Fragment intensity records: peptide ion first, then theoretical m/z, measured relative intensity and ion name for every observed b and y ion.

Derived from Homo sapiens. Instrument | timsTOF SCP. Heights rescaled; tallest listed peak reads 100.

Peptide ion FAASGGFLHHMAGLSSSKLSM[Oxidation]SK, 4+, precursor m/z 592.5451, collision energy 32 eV
BEGIN PEAKS
[219.1128 64] [b2+]
[234.1448 88] [y2+]
[290.1499 36] [b3+]
[355.1993 100] [y6++]
[377.1819 50] [b4+]
[381.1802 28] [y3+]
[398.7153 40] [y7++]
[434.2034 41] [b5+]
[442.2313 78] [y8++]
[468.2122 33] [y4+]
[485.7473 37] [y9++]
[513.2512 48] [b10++]
[542.2894 91] [y10++]
[570.8001 33] [y11++]
[581.2963 56] [y5+]
[606.3187 48] [y12++]
[671.8389 50] [y13++]
[709.3913 24] [y6+]
[740.3683 63] [y14++]
[742.8588 33] [b15++]
[796.4233 27] [y7+]
[808.8978 55] [y15++]
[865.4398 43] [y16++]
[883.4553 53] [y8+]
[888.4363 55] [b9+]
[938.9741 44] [y17++]
[950.4803 16] [b19++]
[970.4874 19] [y9+]
[1067.5140 44] [b21++]
[1140.5929 9] [y11+]
[1342.6705 53] [y13+]
END PEAKS

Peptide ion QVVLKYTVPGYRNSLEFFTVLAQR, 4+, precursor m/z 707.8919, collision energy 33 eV
BEGIN PEAKS
[293.6872 78] [y5++]
[327.2027 36] [b3+]
[374.2146 43] [y3+]
[416.7500 49] [b7++]
[487.2987 100] [y4+]
[568.3817 18] [b5+]
[586.3671 24] [y5+]
[687.4148 52] [y6+]
[803.4410 69] [b14++]
[834.4832 31] [y7+]
[924.5043 30] [b16++]
[949.4996 42] [y16++]
[999.0338 25] [y17++]
END PEAKS

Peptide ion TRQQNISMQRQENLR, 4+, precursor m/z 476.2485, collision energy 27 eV
BEGIN PEAKS
[258.1561 19] [b2+]
[386.2146 41] [b3+]
[402.2459 27] [y3+]
[408.2278 38] [y6++]
[472.2570 50] [y7++]
[514.2732 22] [b4+]
[531.2885 13] [y4+]
[537.7773 76] [y8++]
[544.2693 25] [b9++]
[581.2933 100] [y9++]
[628.3162 27] [b5+]
[637.8353 39] [y10++]
[659.3471 19] [y5+]
[686.3491 37] [b11++]
[694.8568 28] [y11++]
[741.4002 4] [b6+]
[959.4727 33] [b8+]
END PEAKS